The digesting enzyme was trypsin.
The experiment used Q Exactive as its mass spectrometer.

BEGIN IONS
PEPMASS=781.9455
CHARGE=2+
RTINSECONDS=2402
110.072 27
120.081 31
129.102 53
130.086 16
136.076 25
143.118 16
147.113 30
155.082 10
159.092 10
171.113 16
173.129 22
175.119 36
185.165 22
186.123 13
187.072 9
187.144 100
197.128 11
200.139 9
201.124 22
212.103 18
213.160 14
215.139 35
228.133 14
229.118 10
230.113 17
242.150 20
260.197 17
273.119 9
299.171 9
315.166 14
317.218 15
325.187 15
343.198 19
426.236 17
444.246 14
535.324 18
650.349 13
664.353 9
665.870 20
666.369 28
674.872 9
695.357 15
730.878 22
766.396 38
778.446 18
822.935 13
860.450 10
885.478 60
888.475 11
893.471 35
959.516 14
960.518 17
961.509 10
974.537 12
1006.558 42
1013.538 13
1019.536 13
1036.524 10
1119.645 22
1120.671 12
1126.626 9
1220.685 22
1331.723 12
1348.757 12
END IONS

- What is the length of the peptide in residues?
  14 residues.

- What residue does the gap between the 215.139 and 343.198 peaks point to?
  The gap comes to 128.059. The residue that fits is glutamine (Q), residue mass 128.059.

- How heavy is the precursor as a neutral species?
  1561.876 Da, from (m/z − 1.00728) × 2.

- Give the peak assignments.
  - a2, 187.144
- y1-H2O, 129.102
- y9, 1006.558
- y8, 893.471
- b2, 215.139
- Imm-F, 120.081
- y1, 147.113
- y12-NH3^2, 666.369
- y10, 1119.645
- internal ID-CO, 201.124
- y11, 1220.685
- internal IQ, 242.150
- y12-H2O^2, 665.870
- b3, 343.198
- internal QT-H2O, 212.103
- y5, 535.324
- y7, 778.446
- b4-H2O, 426.236
- y2, 260.197
- internal QT, 230.113
- internal GL-CO, 143.118
- y1-NH3, 130.086
- internal GL, 171.113
- y3, 317.218
- b3-H2O, 325.187
- b4, 444.246
- internal KDA, 315.166
- y6, 650.349
- y12-NH3, 1331.723
- y12, 1348.757
- b2-H2O, 197.128
- internal ID, 229.118
- y12^2, 674.872
- internal DA, 187.072

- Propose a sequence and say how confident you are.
  #1 TIQTLIDKDAFGLK (high)

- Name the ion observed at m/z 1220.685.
  The ion at m/z 1220.685 is y11, corresponding to the last 11 residues (TLIDKDAFGLK), charge 1+.